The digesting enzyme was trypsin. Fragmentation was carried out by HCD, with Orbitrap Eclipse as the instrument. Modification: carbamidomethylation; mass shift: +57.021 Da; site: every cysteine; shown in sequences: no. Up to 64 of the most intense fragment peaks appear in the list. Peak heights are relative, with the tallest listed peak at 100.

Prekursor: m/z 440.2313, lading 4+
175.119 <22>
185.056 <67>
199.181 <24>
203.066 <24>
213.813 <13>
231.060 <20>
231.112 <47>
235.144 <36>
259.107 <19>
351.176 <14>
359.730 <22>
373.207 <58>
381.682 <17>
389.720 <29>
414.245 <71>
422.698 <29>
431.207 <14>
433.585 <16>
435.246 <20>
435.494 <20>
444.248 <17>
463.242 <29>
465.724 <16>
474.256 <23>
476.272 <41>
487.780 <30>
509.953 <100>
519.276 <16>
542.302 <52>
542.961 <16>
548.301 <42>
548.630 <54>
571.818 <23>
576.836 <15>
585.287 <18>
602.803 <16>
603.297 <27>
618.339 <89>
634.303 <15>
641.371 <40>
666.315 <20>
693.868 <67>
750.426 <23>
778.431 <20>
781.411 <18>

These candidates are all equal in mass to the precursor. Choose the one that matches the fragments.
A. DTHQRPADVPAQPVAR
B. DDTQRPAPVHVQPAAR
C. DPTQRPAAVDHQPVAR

B, peptide DDTQRPAPVHVQPAAR. The b and y ions that match come to 3 for A, 13 for B and 2 for C.

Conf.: 99%
Annotated peaks: y1 at 175.119, a2 at 203.066, b2 at 231.060, y7 2+ at 389.720, y4 at 414.245, y12 3+ at 433.585, y13 3+ at 476.272, y9 2+ at 487.780, y14 3+ at 509.953, y5 at 542.302, y15 3+ at 548.301, y15 3+ 13C at 548.630, y11 2+ at 571.818, y6 at 641.371, y7 at 778.431